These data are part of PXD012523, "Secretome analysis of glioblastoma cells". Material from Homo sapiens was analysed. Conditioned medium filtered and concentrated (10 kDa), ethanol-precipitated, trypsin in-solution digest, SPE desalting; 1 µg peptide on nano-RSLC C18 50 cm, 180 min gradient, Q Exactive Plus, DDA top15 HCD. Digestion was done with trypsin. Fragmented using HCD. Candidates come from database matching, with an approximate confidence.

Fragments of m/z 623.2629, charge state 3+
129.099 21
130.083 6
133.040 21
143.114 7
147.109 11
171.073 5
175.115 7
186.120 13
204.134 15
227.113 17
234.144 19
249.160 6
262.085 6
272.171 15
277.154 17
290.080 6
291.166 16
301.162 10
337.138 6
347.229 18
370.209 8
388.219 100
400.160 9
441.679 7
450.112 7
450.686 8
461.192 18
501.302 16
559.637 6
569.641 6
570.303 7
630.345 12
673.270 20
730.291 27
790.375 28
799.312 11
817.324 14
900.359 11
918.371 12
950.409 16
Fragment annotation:
- y2 +GK, 204.134
- y3 +S, 291.166
- y4 +P, 388.219
- y5 +L, 501.302
- y6 +E, 630.345
- y7 +C[Carbamidomethyl], 790.375
- y8 +C[Carbamidomethyl], 950.409
- b2 +[Carbamidomethyl]-SR, 301.162
- b3 +C[Carbamidomethyl], 461.192
- b5 +PD, 673.270
- b5++, 337.138
- b6 +G, 730.291
- b7 +S, 817.324
- b8 +T, 918.371
- y4-H2O, 370.209
- b7-H2O, 799.312
- b7-H2O++, 400.160
- b8-H2O, 900.359
- b8-H2O++, 450.686
- int(TC[Carbamidomethyl]), 262.085
- int(C[Carbamidomethyl]E), 290.080
- int(C[Carbamidomethyl]C[Carbamidomethyl]E), 450.112
Peptide call: [Carbamidomethyl]-SRC[Carbamidomethyl]PDGSTC[Carbamidomethyl]C[Carbamidomethyl]ELPSGK
Estimated confidence: more likely than not, 75%
Also possible: none close